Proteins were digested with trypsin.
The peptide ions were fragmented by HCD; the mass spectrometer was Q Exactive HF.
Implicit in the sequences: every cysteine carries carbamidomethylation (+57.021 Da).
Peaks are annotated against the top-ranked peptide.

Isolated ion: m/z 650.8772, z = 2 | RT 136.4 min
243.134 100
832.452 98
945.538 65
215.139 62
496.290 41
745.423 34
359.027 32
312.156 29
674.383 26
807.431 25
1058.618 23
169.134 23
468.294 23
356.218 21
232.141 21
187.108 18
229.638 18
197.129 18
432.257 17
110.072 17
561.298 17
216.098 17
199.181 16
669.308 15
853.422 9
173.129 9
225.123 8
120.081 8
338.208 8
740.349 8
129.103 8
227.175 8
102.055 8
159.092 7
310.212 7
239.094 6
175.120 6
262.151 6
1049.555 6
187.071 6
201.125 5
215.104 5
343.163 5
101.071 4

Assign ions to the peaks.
[(243.134, "b2"), (832.452, "y8"), (945.538, "y9"), (215.139, "a2"), (745.423, "y7"), (674.383, "y6"), (1058.618, "y10"), (356.218, "b3"), (432.257, "y4"), (561.298, "y5"), (199.181, "LI-CO internal"), (173.129, "LS-CO internal"), (225.123, "b2-H2O"), (338.208, "b3-H2O"), (227.175, "LI internal"), (102.055, "a1"), (175.120, "y1"), (262.151, "y2"), (187.071, "EG internal"), (201.125, "LS internal")]

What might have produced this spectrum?
ELILSALEGLSR
Conf.: 0.99